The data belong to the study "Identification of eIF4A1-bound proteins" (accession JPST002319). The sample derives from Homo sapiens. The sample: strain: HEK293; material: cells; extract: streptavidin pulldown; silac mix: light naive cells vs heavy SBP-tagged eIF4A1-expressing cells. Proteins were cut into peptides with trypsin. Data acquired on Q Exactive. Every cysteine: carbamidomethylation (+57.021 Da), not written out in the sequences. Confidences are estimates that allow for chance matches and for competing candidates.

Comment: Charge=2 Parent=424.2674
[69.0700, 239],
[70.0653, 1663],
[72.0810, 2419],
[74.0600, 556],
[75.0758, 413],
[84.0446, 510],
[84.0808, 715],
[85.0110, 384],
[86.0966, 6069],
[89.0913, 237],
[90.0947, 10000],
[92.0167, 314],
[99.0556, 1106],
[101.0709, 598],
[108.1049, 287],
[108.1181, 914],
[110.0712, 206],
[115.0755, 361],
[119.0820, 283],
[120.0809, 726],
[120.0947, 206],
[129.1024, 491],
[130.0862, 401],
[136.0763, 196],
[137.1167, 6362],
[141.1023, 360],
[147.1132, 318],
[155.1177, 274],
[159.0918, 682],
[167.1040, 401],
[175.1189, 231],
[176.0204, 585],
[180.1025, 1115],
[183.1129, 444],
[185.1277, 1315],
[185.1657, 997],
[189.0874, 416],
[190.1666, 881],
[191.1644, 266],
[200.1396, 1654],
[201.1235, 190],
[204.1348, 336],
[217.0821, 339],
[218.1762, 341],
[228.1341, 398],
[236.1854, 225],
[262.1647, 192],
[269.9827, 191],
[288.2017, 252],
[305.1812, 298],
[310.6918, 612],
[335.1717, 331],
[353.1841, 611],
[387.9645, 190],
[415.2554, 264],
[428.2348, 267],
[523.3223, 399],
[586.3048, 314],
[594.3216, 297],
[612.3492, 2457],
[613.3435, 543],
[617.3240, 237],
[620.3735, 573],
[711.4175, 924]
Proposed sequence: no reliable match